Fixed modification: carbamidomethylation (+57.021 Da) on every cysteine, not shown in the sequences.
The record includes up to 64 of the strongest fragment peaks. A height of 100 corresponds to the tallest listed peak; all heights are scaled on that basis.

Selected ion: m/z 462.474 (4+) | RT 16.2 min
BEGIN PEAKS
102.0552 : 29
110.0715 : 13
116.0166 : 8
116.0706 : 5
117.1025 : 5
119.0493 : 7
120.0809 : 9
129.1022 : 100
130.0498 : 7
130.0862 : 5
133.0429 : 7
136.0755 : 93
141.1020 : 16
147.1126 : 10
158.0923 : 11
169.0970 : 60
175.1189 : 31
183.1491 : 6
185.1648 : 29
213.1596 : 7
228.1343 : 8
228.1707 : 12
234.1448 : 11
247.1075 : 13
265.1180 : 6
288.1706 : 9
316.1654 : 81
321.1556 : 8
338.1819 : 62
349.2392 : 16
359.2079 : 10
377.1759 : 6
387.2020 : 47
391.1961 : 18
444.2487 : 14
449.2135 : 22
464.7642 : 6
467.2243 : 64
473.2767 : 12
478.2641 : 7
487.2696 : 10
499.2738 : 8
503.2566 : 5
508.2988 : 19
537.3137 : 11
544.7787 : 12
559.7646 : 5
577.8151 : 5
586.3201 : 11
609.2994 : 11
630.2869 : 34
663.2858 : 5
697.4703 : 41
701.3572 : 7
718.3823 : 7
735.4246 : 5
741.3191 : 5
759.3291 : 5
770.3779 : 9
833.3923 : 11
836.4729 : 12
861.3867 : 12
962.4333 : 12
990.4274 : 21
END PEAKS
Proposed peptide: VKSTGLREGCEYEYR
Confidence: near certain
Formula: C78H123N23O27S; Cleavages seen: 7 of 14; Species: Homo sapiens; Measured neutral mass: 1845.867 Da
Assignments:
BEGIN PEAKS
102.0552 : 29 = E immonium
110.0715 : 13 = ?
116.0166 : 8 = ?
116.0706 : 5 = ?
117.1025 : 5 = ?
119.0493 : 7 = ?
120.0809 : 9 = ?
129.1022 : 100 = ?
130.0498 : 7 = ?
130.0862 : 5 = ?
133.0429 : 7 = C(cam) immonium
136.0755 : 93 = Y immonium
141.1020 : 16 = ?
147.1126 : 10 = ?
158.0923 : 11 = y1-NH3
169.0970 : 60 = ?
175.1189 : 31 = y1
183.1491 : 6 = ?
185.1648 : 29 = ?
213.1596 : 7 = ?
228.1343 : 8 = b5-H2O^2
228.1707 : 12 = b2
234.1448 : 11 = ?
247.1075 : 13 = ?
265.1180 : 6 = ?
288.1706 : 9 = ?
316.1654 : 81 = ?
321.1556 : 8 = y2-NH3
338.1819 : 62 = y2
349.2392 : 16 = ?
359.2079 : 10 = ?
377.1759 : 6 = ?
387.2020 : 47 = ?
391.1961 : 18 = ?
444.2487 : 14 = ?
449.2135 : 22 = y3-H2O
464.7642 : 6 = b9^2
467.2243 : 64 = y3
473.2767 : 12 = ?
478.2641 : 7 = ?
487.2696 : 10 = ?
499.2738 : 8 = ?
503.2566 : 5 = ?
508.2988 : 19 = ?
537.3137 : 11 = ?
544.7787 : 12 = b10^2
559.7646 : 5 = ?
577.8151 : 5 = ?
586.3201 : 11 = ?
609.2994 : 11 = b11^2
630.2869 : 34 = y4
663.2858 : 5 = ?
697.4703 : 41 = ?
701.3572 : 7 = ?
718.3823 : 7 = ?
735.4246 : 5 = ?
741.3191 : 5 = y5-H2O
759.3291 : 5 = y5
770.3779 : 9 = ?
833.3923 : 11 = ?
836.4729 : 12 = ?
861.3867 : 12 = ?
962.4333 : 12 = ?
990.4274 : 21 = ?
END PEAKS

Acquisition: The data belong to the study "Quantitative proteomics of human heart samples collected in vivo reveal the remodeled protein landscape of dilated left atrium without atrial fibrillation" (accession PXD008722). The sample was sourced from Homo sapiens. Experimental condition: material: right atrium biopsy; clinical group: mitral valve regurgitation; fraction: 9. Proteins were digested with trypsin. MS/MS on Q Exactive, fragmentation by HCD.